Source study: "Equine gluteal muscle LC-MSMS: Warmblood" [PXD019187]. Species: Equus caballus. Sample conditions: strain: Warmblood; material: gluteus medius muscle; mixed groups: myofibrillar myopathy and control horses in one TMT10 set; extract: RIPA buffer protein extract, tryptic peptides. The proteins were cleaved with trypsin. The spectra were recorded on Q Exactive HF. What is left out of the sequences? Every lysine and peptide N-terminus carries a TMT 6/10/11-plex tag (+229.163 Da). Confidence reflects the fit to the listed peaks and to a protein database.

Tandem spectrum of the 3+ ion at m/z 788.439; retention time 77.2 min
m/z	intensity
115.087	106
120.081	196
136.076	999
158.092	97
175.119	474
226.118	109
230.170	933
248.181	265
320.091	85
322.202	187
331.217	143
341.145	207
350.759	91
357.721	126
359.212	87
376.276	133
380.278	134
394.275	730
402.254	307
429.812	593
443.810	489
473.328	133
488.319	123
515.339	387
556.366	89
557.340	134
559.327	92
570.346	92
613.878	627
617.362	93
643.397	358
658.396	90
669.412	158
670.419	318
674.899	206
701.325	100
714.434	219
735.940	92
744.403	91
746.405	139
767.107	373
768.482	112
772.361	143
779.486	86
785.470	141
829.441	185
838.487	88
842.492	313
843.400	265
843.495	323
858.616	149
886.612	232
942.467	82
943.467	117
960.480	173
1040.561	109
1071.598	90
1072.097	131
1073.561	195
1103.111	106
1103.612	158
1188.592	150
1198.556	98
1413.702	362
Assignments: y1 +R = 175.119; y4 +LSL = 488.319; y5 +E = 617.362; y6 +E = 746.405; b2^2 +KL = 350.759; b3^2 +S = 394.275; b4 +V = 886.612; b4^2 = 443.810; b6^2 +PQ = 556.366; b7^2 +D = 613.878; b8^2 +L = 670.419; b9^2 +M = 735.940; y1-NH3 = 158.092; y7-CH4SO = 829.441; y8-CH4SO = 960.480; y9-CH4SO = 1073.561; y10-CH4SO = 1188.592; y12-CH4SO = 1413.702; a4 = 858.616; precursor-CH4SO^3 = 767.107; int(PQD) = 341.145; intact tag = 230.170
Suggested sequence: KLSVPQDLMM[Oxidation]EELSLR, probability 0.75; or KLSVPQDLM[Oxidation]MEELSLR, probability 0.20
Same sequence; the site is what is uncertain.
Source protein: Myozenin 3 (MYOZ3, F7CA91) | Organism: Equus caballus
Probable second peptide in the scan: TAIQAAGYPDKVVIGM[Oxidation]DVAASEFYR, 4+, precursor 787.42. Ions: b2 = 402.254; b3 = 515.339; b4 = 643.397; y5 = 701.325; b5 = 714.434; y6 = 772.361; b6 = 785.470; b7 = 842.492; y7 = 843.400; y8 = 942.467